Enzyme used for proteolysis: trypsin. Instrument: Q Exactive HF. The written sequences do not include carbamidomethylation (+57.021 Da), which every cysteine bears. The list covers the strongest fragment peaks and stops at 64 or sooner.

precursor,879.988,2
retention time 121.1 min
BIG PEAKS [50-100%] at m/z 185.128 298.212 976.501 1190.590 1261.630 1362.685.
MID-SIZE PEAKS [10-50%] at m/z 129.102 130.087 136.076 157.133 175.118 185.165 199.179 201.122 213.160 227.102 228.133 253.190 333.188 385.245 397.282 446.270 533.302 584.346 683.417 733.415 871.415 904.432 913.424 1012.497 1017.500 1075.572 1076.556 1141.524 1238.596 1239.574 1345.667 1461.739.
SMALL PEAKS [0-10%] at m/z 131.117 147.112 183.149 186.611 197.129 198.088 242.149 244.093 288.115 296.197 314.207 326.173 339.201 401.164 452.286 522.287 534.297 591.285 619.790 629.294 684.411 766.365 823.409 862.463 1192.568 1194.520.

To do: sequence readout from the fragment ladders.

The precursor's neutral mass is 1757.961 Da, given m/z 879.988 and charge 2+.

y ions, from the C-terminus, starting at water plus a proton (19.018):
y1 175.118: +156.100 = R
y3 333.188: +158.070 = a gap that may be A + S, or G + T (this step gives no order)
y4 446.270: +113.082 = L/I
y5 533.302: +87.032 = S
y7 733.415: +200.113 = a gap that may be L/I + S, or T + V (this step gives no order)
y8 862.463: +129.048 = E
y9 976.501: +114.038 = N
y10 1075.572: +99.071 = V
y11 1190.590: +115.018 = D
y12 1261.630: +71.040 = A
y13 1362.685: +101.055 = T
y14 1461.739: +99.054 = V
Whole peptide (MH+) minus the last y ion: 297.23 = an unassigned stretch

Reading from the N-terminal end, the b series starts at a proton (1.007):
b2 185.128: +184.121 = a gap that may be A + L/I (this step gives no order)
b3 298.212: +113.084 = L/I
b4 397.282: +99.070 = V

Partial sequence: [gap 184.121]LVTADVNE[gap 200.113]SL[gap 158.070]R. L stands for leucine or isoleucine, which have the same mass.

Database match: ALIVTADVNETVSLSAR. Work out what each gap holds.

184.121: AL, 184.121 by calculation
200.113: TV, 200.116 by calculation
158.070: SA, 158.069 by calculation
Its calculated mass is 1757.952 Da, and the precursor gives 1757.961.

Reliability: 90%
Assignments:
m/z 157.133: a2
m/z 175.118: y1
m/z 185.128: b2
m/z 185.165: int. IV-CO
m/z 201.122: int. VT
m/z 213.160: int. IV
m/z 244.093: int. NE
m/z 288.115: int. TAD
m/z 296.197: int. IVT-H2O
m/z 298.212: b3
m/z 314.207: int. IVT
m/z 333.188: y3
m/z 385.245: int. IVTA
m/z 397.282: b4
m/z 446.270: y4
m/z 533.302: y5
m/z 733.415: y7
m/z 862.463: y8
m/z 976.501: y9
m/z 1075.572: y10
m/z 1190.590: y11
m/z 1261.630: y12
m/z 1345.667: y13-NH3
m/z 1362.685: y13
m/z 1461.739: y14